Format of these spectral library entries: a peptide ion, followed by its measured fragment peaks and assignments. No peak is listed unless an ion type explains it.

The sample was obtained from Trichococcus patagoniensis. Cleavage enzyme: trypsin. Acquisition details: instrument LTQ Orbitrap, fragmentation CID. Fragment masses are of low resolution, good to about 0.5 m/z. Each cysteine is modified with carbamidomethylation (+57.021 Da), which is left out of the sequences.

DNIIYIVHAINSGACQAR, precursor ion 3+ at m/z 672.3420
230.13; 12 b2
343.04; 21 b3
432.05; 11 y8²⁺
534.29; 16 y4
576.66; 22 b10²⁺
605.40; 8 y5
662.08; 12 y6
698.72; 19 y13²⁺
705.60; 6 b13²⁺
741.34; 25 b14²⁺
771.61; 34 y14-H2O²⁺
780.44; 100 y14²⁺
827.88; 27 y15-H2O²⁺
836.81; 97 y15²⁺
863.38; 37 y8
893.40; 30 y16²⁺
1152.51; 10 b10
Probability: 0.99

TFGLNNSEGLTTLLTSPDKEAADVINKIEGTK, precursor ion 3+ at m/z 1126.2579
864.51; 42 y16²⁺
958.51; 35 y18²⁺
1001.46; 16 y9
1014.81; 29 y19²⁺
1043.57; 98 y30³⁺
1172.61; 55 y22²⁺
1257.70; 100 y24²⁺
1322.24; 51 y25²⁺
1356.68; 18 y26-H2O²⁺
1365.66; 64 y26²⁺
1413.68; 18 y27-H2O²⁺
1422.79; 66 y27²⁺
1479.56; 62 y28²⁺
1536.36; 16 y29²⁺
1537.06; 13 b29²⁺
1564.79; 42 y30²⁺
Probability: 0.99

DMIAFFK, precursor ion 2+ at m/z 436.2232
219.25; 17 a2
246.87; 38 b2
294.12; 5 y2
427.08; 14 p-H2O²⁺
512.18; 42 y4
578.18; 2 b5
625.35; 100 y5
Probability: 0.90